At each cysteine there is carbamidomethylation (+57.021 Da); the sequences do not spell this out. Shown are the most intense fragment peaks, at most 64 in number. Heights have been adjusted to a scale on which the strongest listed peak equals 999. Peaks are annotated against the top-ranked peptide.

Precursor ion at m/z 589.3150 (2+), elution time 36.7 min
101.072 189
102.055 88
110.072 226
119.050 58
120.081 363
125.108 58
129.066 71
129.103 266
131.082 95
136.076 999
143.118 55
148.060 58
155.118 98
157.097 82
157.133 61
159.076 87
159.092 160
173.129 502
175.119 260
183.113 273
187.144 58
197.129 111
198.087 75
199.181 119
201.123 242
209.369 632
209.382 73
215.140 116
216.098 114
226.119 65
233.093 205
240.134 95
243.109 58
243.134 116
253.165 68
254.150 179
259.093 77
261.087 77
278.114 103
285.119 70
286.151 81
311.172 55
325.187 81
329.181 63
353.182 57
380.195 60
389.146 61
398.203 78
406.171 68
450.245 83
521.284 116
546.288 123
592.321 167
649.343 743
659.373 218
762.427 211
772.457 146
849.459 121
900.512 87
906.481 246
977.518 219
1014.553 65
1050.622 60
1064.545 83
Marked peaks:
- y6, 649.343
- a2, 173.129
- imm. F, 120.081
- b2-H2O, 183.113
- y1, 175.119
- y9, 906.481
- b2, 201.123
- y10, 977.518
- y7, 762.427
- imm. Q, 101.072
- b3-H2O, 254.150
- y5, 592.321
- y8, 849.459
- y4, 521.284
- int(SAG), 216.098
- int(SA-CO), 131.082
- int(SA), 159.076
- y11, 1064.545
- y3, 450.245
- y2-NH3, 286.151
- b5-H2O, 398.203
- int(SAG-H2O), 198.087
- int(AG), 129.066
- b4, 329.181
- b4-H2O, 311.172
Match: LSAGSLGAAFQR (90%)
Modified residues: none | Elemental formula: C51H84N16O16 | Mass error: -8.2 ppm | Share of listed intensity explained: 47% | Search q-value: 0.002 | Measured neutral mass: 1176.615 Da

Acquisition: The sample originates from Macrostomum lignano. Experimental condition: strain: DV1. Cleaved with trypsin. Precursors were fragmented using HCD; instrument: Q Exactive.